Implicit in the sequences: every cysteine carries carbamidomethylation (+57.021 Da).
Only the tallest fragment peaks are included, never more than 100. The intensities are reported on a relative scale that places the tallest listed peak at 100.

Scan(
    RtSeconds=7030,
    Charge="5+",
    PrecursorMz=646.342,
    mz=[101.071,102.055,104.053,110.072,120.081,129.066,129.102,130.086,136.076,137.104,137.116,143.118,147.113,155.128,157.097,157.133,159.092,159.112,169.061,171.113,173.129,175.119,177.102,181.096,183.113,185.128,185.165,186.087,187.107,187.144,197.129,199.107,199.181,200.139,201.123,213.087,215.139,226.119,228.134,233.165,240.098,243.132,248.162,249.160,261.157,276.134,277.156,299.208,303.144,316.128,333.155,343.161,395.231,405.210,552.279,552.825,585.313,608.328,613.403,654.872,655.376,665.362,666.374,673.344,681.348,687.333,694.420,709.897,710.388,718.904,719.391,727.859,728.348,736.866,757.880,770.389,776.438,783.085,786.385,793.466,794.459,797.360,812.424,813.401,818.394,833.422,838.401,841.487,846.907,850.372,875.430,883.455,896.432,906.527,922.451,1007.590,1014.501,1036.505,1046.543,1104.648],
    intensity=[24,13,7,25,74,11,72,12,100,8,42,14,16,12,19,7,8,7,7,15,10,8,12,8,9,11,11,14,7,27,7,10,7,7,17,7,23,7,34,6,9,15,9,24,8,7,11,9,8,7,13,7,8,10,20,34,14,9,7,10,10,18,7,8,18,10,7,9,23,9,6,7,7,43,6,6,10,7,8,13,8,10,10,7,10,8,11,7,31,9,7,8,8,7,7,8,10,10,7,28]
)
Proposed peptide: VGAVDADKHHSLGGQYGVQGFPTIKIFGSNK
Estimated confidence: confident
PTMs: none | Formula: C145H223N41O43 | Calculated monoisotopic mass: 3226.6523 Da | Explained intensity: 64% | Bonds covered: 15 of 30 | Source protein: Protein disulfide-isomerase A6 (PDIA6, Q15084) | Species: Homo sapiens | Observed mass: 3226.674 Da | Stretches of unproven order: V1-G2, V4-Q15, G20-F21, T23-I24, G28-S29
Fragment ions: 147.113 = y_1 | 261.157 = y_2 | 405.210 = y_4 | 552.279 = y_5 | 665.362 = y_6 | 793.466 = y_7 | 1007.590 = y_9 | 1104.648 = y_10 | 552.825 = y_10++ | 654.872 = y_12++ | 718.904 = y_13++ | 157.097 = b_2 | 228.134 = b_3 | 736.866 = b_15++ | 818.394 = b_16++ | 846.907 = b_17++ | 896.432 = b_18++ | 130.086 = y_1-NH3 | 776.438 = y_7-NH3 | 709.897 = y_13-H2O++ | 710.388 = y_13-NH3++ | 875.430 = b_9-H2O | 727.859 = b_15-H2O++ | 728.348 = b_15-NH3++ | 838.401 = b_17-NH3++ | 129.102 = a_2 | 200.139 = a_3 | 129.066 = GA internal | 143.118 = AV-CO internal | 171.113 = AV internal | 173.129 = SL-CO internal | 181.096 = PT-H2O internal | 183.113 = SL-H2O internal | 186.087 = GQ internal | 187.144 = TI-CO internal | 197.129 = TI-H2O internal | 199.107 = PT internal | 201.123 = SL internal | 215.139 = TI internal | 333.155 = QGF internal | 343.161 = GAVD internal | 101.071 = Q immonium | 110.072 = H immonium | 120.081 = F immonium | 136.076 = Y immonium | 655.376 = y_12++ iso1

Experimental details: Sampled organism(s): Homo sapiens. Experimental condition: material: breast tumour tissue (FFPE) spiked with super-SILAC mix. Proteolytic enzyme: trypsin. Fragmentation = HCD.